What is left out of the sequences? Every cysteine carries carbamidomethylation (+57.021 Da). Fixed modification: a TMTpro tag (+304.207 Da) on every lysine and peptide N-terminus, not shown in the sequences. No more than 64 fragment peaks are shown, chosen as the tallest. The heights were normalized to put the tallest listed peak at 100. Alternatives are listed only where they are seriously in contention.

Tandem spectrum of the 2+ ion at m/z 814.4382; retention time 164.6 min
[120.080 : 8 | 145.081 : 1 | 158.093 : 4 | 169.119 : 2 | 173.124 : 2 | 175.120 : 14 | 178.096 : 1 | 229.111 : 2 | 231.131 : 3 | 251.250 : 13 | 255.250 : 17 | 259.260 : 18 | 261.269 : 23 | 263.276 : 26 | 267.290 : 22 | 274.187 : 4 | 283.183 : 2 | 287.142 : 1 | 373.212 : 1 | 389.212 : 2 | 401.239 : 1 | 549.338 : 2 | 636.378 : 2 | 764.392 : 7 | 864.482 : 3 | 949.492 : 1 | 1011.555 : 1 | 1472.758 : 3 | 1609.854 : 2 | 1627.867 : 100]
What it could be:
#1 MLSLDFLDDVR (99%)
Mods: only the fixed ones
Mass error: +0.4 ppm
Observed mass: 1626.862 Da
Order taken from the database: M1-L2, L4-D5, L7-D8
Marked peaks: 120.080 [F immonium] | 158.093 [y1-NH3] | 175.120 [y1] | 274.187 [y2] | 389.212 [y3] | 549.338 [b2] | 636.378 [b3] | 764.392 [y6] | 864.482 [b5] | 1011.555 [b6] | 1627.867 [prec]

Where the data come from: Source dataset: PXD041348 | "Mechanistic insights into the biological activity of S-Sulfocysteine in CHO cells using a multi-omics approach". Sampled organism(s): Cricetulus griseus. Experimental condition: run type: fraction series; strain: CHO-K1 GS; material: cells; extract: tryptic peptides, high pH reversed-phase fraction; fraction: fraction 3. The digestion used trypsin. These spectra were measured on timsTOF Pro.